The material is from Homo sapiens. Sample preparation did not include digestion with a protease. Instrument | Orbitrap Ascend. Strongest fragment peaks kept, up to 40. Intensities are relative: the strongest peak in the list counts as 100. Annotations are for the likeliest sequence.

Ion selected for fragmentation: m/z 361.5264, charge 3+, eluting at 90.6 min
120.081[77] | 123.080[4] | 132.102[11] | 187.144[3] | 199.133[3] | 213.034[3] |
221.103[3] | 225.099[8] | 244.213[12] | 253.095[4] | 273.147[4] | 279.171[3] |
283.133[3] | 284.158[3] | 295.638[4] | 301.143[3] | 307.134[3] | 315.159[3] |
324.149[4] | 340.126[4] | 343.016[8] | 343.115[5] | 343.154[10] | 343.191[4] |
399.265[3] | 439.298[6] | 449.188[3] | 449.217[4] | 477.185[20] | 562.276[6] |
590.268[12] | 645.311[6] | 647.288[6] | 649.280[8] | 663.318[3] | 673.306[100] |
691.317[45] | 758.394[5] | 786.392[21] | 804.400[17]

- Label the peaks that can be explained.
  y1 = 132.102; y2 = 279.171; b2 = 225.099; b3 = 340.126; b4 = 477.185; b5 = 590.268; b5^2+ = 295.638; b6 = 691.317; b7 = 804.400; b6-H2O = 673.306; b7-H2O = 786.392; a4 = 449.188; a5 = 562.276; a6 = 663.318; internal HD = 253.095; imm(F) = 120.081

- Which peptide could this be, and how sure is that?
  #1 SHDHLTLFL (very strong)

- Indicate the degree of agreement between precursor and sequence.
  The expected m/z is 361.5258, making the error +1.6 ppm.